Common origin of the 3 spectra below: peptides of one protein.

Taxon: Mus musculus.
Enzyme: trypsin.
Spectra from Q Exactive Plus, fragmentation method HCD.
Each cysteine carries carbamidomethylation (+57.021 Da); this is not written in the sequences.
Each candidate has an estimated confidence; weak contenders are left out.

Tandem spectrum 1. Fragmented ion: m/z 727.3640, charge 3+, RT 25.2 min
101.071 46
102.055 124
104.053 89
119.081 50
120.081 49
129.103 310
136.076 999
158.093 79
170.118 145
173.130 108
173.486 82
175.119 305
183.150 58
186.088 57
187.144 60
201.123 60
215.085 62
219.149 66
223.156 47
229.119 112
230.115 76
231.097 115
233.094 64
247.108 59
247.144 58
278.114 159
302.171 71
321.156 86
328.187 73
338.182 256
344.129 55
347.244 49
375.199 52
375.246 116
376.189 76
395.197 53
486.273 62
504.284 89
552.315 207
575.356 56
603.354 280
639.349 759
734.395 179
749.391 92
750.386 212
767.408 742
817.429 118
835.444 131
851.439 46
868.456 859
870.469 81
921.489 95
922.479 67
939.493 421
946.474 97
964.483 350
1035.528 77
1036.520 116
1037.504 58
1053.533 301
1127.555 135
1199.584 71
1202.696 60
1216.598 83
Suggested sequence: KFVEVMTEYNATQSK(+86.04)YR, probability 90%
Fragment matches: 101.071 imm. Q, 102.055 imm. E, 104.053 imm. M, 120.081 imm. F, 136.076 imm. Y, 158.093 y1-NH3, 175.119 y1, 186.088 internal NA, 201.123 internal VE-CO, 215.085 internal MT-H2O, 219.149 internal FV-CO, 229.119 internal VE, 230.115 internal TQ, 231.097 internal TE, 233.094 internal MT, 247.144 internal FV, 278.114 internal YN, 302.171 internal SK(+86.04), 321.156 y2-NH3, 328.187 internal VEV, 338.182 y2, 347.244 a3, 375.199 y5-H2O++, 375.246 b3, 376.189 internal FVE, 486.273 b4-H2O, 504.284 b4, 552.315 y3, 575.356 a5, 603.354 b5, 639.349 y4, 734.395 b6, 749.391 y5-H2O, 750.386 y5-NH3, 767.408 y5, 817.429 b7-H2O, 835.444 b7, 851.439 y6-NH3, 868.456 y6, 921.489 y7-H2O, 922.479 y7-NH3, 939.493 y7, 946.474 b8-H2O, 964.483 b8, 1035.528 y8-H2O, 1036.520 y8-NH3, 1053.533 y8, 1127.555 b9, 1199.584 y9-NH3, 1216.598 y9

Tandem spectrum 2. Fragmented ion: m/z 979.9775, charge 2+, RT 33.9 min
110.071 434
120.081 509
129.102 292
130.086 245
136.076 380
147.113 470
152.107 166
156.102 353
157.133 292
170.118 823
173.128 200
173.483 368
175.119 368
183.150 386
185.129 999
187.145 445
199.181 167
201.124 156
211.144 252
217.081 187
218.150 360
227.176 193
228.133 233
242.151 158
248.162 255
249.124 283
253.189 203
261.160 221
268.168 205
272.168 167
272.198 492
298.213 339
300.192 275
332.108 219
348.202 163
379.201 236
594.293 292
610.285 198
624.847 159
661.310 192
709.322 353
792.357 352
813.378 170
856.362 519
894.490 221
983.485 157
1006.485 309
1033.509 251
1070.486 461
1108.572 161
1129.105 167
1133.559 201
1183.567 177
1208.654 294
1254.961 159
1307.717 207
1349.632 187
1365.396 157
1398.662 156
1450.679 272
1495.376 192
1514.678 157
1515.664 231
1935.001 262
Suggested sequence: LAIFTDDIK(+86.04)M(+15.99)DSQMTK, probability 90%
Fragment matches: 120.081 imm. F, 129.102 y1-H2O, 130.086 y1-NH3, 147.113 y1, 157.133 a2, 185.129 b2, 248.162 y2, 298.213 b3, 332.108 internal TDD, 379.201 y3, 594.293 y5, 709.322 y6, 792.357 y7-CH4SO, 856.362 y7, 1006.485 y8-CH4SO, 1070.486 y8, 1183.567 y9, 1349.632 y11-CH4SO, 1450.679 y12-CH4SO, 1514.678 y12

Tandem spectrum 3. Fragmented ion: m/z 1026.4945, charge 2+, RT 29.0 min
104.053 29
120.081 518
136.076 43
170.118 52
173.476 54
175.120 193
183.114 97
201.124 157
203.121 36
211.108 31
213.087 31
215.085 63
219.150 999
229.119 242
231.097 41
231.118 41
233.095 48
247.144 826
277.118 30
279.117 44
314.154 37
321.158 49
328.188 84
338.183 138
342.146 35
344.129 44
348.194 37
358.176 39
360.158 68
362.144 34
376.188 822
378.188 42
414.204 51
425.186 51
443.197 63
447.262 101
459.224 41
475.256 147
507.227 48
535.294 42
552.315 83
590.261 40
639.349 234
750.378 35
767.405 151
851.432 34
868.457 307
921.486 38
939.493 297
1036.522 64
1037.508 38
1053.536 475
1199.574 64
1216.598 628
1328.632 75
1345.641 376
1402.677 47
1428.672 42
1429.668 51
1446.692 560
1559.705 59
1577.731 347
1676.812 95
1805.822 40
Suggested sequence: FVEVMTEYNATQSK(+86.04)YR, probability 90%
Fragment matches: 104.053 imm. M, 120.081 imm. F, 136.076 imm. Y, 175.120 y1, 201.124 internal VE-CO, 203.121 internal VM-CO, 211.108 internal VE-H2O, 213.087 internal TE-H2O, 215.085 internal MT-H2O, 219.150 a2, 229.119 internal VE, 231.097 internal TE, 231.118 internal VM, 233.095 internal MT, 247.144 b2, 321.158 y2-NH3, 328.188 internal VEV, 338.183 y2, 348.194 a3, 358.176 b3-H2O, 360.158 internal EVM, 376.188 b3, 447.262 a4, 475.256 b4, 535.294 y3-NH3, 552.315 y3, 639.349 y4, 750.378 y5-NH3, 767.405 y5, 851.432 y6-NH3, 868.457 y6, 921.486 y7-H2O, 939.493 y7, 1053.536 y8, 1199.574 y9-NH3, 1216.598 y9, 1345.641 y10, 1428.672 y11-H2O, 1429.668 y11-NH3, 1446.692 y11, 1577.731 y12, 1676.812 y13

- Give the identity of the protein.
  Syntaxin-1B (Stx1b, P61264).

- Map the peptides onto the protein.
  KFVEVMTEYNATQSKYR (125-141), FVEVMTEYNATQSKYR (126-141), LAIFTDDIKMDSQMTK (173-188).

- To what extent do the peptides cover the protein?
  33 of 288 residues covered (11%).